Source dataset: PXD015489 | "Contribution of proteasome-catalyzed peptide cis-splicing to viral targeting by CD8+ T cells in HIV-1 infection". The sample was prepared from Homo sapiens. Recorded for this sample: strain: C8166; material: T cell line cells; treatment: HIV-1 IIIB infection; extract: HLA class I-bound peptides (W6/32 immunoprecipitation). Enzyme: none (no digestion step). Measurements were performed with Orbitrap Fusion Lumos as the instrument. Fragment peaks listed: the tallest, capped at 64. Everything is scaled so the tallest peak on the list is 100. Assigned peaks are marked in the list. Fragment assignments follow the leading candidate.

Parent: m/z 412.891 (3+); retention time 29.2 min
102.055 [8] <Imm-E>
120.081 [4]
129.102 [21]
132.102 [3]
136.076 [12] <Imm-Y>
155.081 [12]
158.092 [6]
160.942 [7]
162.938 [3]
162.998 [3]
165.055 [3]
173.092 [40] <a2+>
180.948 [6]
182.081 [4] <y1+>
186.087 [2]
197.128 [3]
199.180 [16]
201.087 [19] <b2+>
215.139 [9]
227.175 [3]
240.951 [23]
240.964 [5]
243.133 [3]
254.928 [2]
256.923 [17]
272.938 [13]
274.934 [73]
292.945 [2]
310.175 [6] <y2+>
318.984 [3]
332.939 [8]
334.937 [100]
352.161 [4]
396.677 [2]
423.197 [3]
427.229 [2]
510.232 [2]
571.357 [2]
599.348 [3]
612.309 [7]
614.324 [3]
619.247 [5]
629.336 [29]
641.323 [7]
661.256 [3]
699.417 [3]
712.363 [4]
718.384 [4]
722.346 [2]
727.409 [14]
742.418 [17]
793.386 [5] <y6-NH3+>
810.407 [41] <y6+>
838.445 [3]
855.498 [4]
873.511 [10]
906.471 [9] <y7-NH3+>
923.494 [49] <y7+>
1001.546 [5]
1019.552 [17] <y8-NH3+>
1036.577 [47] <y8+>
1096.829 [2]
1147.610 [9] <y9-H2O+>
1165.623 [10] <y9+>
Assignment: AELLSREQKY
Confidence: confident, 99%
Modifications: none | Elemental formula: C54H89N15O18 | Cleavages seen: 6 of 9 | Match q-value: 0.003